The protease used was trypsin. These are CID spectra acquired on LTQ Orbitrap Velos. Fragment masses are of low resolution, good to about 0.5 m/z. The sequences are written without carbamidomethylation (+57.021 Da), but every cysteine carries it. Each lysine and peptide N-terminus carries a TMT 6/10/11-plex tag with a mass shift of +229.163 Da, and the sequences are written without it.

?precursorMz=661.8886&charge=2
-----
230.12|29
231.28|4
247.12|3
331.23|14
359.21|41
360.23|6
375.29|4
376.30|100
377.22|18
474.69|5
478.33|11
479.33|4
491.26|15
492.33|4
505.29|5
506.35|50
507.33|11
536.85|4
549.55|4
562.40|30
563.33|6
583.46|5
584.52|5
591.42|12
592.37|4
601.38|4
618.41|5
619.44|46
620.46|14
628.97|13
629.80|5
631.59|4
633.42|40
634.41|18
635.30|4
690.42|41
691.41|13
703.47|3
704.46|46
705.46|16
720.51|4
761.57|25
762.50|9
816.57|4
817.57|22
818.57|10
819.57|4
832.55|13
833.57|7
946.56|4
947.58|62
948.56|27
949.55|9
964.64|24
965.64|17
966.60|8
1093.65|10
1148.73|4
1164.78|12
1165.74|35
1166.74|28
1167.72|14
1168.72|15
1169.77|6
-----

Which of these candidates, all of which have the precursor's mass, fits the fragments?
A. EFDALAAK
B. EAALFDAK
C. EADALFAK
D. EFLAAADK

Answer: D

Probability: 0.99
Fragment matches: 376.30 (y1) | 491.26 (y2) | 562.40 (y3) | 633.42 (y4) | 704.46 (y5) | 817.57 (y6) | 964.64 (y7) | 359.21 (b1) | 506.35 (b2) | 619.44 (b3) | 690.42 (b4) | 761.57 (b5) | 832.55 (b6) | 947.58 (b7) | 946.56 (y7-18) | 601.38 (b3-18) | 331.23 (a1) | 478.33 (a2) | 591.42 (a3) | 360.23 (b1 isotope) | 377.22 (y1 isotope) | 492.33 (y2 isotope) | 507.33 (b2 isotope) | 563.33 (y3 isotope) | 620.46 (b3 isotope) | 634.41 (y4 isotope) | 691.41 (b4 isotope) | 705.46 (y5 isotope) | 762.50 (b5 isotope) | 818.57 (y6 isotope) | 833.57 (b6 isotope) | 948.56 (b7 isotope) | 965.64 (y7 isotope)